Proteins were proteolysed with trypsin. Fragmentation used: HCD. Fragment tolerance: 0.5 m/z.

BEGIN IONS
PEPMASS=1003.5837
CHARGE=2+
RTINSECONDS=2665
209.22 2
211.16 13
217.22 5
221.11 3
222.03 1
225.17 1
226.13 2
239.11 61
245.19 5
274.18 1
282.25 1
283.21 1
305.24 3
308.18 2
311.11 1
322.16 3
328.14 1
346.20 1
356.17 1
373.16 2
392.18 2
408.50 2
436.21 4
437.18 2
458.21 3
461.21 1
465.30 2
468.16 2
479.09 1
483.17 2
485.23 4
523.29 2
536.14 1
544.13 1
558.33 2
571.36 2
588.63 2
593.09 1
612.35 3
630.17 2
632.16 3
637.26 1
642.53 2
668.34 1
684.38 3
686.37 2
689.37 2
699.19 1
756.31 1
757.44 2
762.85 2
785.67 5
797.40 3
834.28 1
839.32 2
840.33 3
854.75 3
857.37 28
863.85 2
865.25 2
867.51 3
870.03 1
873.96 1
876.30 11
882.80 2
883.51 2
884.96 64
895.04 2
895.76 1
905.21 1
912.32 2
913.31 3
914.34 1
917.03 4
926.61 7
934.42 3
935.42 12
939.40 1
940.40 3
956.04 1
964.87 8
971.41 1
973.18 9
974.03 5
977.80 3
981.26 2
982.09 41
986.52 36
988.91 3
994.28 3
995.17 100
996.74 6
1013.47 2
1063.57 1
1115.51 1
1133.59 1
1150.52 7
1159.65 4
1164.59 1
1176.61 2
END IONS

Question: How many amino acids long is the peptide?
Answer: 18 residues.

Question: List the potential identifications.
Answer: KLGHSYVGTEHILLGLIR, 0.99

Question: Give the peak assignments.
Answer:
* 436.21 = b4
* 437.18 = b4+i
* 458.21 = y4
* 684.38 = y6
* 797.40 = y7
* 926.61 = b9-NH3
* 934.42 = y8